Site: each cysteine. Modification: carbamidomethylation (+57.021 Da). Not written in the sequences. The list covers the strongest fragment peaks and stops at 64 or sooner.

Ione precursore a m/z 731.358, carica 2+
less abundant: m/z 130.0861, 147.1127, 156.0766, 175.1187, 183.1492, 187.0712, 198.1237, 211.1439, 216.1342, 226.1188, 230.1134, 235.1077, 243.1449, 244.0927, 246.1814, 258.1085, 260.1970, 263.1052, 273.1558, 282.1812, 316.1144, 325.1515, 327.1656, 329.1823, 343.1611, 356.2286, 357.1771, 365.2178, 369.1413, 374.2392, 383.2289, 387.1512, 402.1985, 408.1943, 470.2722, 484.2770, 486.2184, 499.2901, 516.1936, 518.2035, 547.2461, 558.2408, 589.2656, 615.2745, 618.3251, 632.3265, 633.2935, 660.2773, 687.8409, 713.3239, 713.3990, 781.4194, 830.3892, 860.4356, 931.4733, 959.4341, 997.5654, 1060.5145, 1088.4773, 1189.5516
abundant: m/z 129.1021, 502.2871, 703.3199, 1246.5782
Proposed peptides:
1. SKGEEAEVEEQVK [almost certain]
Chemical formula: C60H100N16O26
Source protein: T-complex protein 1 subunit theta (cct-8, Q9N358)
Position in protein: 269-281
Taxon: Caenorhabditis elegans
Peptide ends: one end was not made by the enzyme
Identified fragments: 129.10 = y1-H2O, 130.09 = y1-NH3, 147.11 = y1, 198.12 = b2-H2O, 216.13 = b2, 246.18 = y2, 273.16 = b3, 316.11 = internal GEE, 356.23 = y3-H2O, 357.18 = internal EQV, 369.14 = internal EEQ-H2O, 374.24 = y3, 387.15 = internal EEQ, 402.20 = b4, 486.22 = internal VEEQ, 615.27 = y11-NH3++, 632.33 = y5, 687.84 = y12++, 830.39 = b8, 860.44 = y7, 931.47 = y8, 959.43 = b9, 1060.51 = y9, 1088.48 = b10, 1189.55 = y10, 1246.58 = y11

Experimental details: The sample comes from Caenorhabditis elegans. Conditions of this sample: strain: syp-4::ha(ie29); gfp::cosa-1(meIs8); genotype: HA-tagged SYP-4, GFP-tagged COSA-1; material: meiotic nuclei from germline; time: young adult (48 hours after L1); medium: peptone-enriched nematode growth medium with E. coli OP50; treatment: bait: anti-HA antibody (SYP-4::HA); extract: anti-HA immunoprecipitation, in-gel digestion. The protease used was chymotrypsin.